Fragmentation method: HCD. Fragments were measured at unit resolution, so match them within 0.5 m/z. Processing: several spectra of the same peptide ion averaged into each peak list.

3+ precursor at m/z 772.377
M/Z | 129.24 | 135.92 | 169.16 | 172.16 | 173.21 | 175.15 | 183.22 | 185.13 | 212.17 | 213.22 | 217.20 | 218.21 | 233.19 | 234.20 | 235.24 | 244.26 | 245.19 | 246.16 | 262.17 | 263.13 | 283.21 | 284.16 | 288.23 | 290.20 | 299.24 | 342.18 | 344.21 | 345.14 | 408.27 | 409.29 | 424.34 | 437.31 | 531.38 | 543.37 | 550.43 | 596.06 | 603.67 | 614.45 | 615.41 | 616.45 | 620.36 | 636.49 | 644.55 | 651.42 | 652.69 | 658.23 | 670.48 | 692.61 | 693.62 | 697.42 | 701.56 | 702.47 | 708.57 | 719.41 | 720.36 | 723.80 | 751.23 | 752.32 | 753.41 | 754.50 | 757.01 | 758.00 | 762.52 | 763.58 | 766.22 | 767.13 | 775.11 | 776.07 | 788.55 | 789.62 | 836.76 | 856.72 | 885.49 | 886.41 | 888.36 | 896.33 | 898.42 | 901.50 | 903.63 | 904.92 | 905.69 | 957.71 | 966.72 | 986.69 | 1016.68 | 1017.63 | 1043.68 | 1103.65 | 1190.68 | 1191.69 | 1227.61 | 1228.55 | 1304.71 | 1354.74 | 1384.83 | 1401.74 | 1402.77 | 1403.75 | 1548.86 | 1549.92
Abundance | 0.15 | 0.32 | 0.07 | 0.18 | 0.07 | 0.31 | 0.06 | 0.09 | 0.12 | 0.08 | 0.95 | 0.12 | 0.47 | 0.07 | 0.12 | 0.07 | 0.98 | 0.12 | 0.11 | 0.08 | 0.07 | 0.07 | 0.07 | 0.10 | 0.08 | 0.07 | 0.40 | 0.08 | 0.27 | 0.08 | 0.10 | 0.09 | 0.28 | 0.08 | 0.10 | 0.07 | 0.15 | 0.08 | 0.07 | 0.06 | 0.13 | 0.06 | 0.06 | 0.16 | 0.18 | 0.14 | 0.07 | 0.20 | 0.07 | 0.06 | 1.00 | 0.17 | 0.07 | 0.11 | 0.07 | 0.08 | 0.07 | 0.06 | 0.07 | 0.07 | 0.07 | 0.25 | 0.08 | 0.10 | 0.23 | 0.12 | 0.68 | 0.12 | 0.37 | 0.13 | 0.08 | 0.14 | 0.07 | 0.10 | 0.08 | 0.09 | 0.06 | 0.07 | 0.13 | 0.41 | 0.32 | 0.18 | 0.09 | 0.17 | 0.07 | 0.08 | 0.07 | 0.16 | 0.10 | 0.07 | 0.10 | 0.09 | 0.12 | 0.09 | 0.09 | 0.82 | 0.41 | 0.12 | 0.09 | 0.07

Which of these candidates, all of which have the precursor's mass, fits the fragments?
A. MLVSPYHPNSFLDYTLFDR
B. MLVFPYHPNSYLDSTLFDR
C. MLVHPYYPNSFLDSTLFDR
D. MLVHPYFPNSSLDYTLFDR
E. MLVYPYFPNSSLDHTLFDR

E - MLVYPYFPNSSLDHTLFDR. Matching b and y ions: 10 for A, 12 for B, 12 for C, 11 for D and 23 for E.

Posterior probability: 99%
Ion assignments: 175.15 y1+ | 217.20 a2+ | 245.19 b2+ | 290.20 y2+ | 344.21 b3+ | 437.31 y3+ | 543.37 y9-H2O++ | 550.43 y4+ | 596.06 y10++ | 651.42 y5+ | 658.23 y16+++ | 692.61 y12-H2O++ | 701.56 y12++ | 775.11 y13++ | 788.55 y6+ | 789.62 y6+ isotope | 856.72 y14++ | 885.49 y7-H2O+ | 886.41 y7-NH3+ or a7+ | 903.63 y7+ | 904.92 y15++ | 986.69 y16++ | 1016.68 y8+ | 1103.65 y9+ | 1190.68 y10+ | 1191.69 y10+ isotope | 1304.71 y11+ | 1401.74 y12+ | 1402.77 y12+ isotope | 1548.86 y13+ | 1549.92 y13+ isotope